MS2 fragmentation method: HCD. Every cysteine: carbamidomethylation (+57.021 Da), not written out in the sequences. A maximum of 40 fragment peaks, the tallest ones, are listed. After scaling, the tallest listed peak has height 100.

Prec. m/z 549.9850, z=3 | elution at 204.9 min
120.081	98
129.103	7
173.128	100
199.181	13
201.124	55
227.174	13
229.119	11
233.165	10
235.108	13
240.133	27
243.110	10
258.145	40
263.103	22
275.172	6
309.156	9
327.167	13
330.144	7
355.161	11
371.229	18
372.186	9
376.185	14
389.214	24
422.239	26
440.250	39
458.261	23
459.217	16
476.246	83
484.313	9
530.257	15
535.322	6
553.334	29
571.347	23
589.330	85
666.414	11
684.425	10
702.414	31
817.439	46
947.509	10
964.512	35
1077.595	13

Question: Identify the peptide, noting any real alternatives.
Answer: {"SLGSLILFDILSNQK": "very high, 99%"}

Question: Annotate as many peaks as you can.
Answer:
  173.13 a2
  120.08 Imm-F
  589.33 y5
  476.25 y4
  201.12 b2
  817.44 y7
  258.15 b3
  440.25 b5-H2O
  964.51 y8
  702.41 y6
  553.33 b6-H2O
  240.13 b3-H2O
  389.21 y3
  458.26 b5
  571.35 b6
  263.10 internal FD
  371.23 internal LGSL
  459.22 y4-NH3
  376.19 internal LFD
  199.18 internal LI-CO
  327.17 b4-H2O
  227.17 internal LI
  235.11 internal FD-CO
  1077.60 y9
  666.41 b7-H2O
  229.12 internal DI
  684.43 b7
  243.11 internal NQ
  372.19 y3-NH3
  330.14 internal SNQ
  129.10 y1-H2O
  275.17 y2